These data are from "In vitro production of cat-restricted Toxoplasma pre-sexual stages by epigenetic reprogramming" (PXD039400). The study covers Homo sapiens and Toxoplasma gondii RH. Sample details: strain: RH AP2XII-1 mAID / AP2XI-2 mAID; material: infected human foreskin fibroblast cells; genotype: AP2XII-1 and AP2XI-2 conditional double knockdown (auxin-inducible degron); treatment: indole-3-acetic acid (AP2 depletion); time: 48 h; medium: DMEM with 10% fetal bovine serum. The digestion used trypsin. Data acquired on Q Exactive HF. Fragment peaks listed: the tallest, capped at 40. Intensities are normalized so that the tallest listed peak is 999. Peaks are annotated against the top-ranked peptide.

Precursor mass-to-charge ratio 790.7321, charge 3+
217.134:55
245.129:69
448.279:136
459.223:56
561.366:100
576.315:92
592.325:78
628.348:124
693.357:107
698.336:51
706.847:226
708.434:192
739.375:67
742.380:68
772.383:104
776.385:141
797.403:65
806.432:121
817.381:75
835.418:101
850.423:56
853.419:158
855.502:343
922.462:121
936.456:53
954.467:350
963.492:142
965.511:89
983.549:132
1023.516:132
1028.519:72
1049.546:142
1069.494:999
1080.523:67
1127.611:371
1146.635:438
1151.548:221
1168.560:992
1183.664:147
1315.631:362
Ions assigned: y4 at 448.279 | y5 +I at 561.366 | y6 +F at 708.434 | y7 +F at 855.502 | y8 +Q at 983.549 | y10 +GS at 1127.611 | b9 at 817.381 | y15-17^2 at 797.403
Sequence: GVISM[Oxidation]ANAGPNTNGSQFFITTVK [high]
Chemical formula: C103H164N28O34S; Calculated monoisotopic mass: 2369.1685 Da; Bond coverage: 7 of 22; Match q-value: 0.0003; Species: Toxoplasma gondii; Neutral mass: 2369.174 Da; Order taken from the database: G1-G9, P10-N13, G14-S15, T20-K23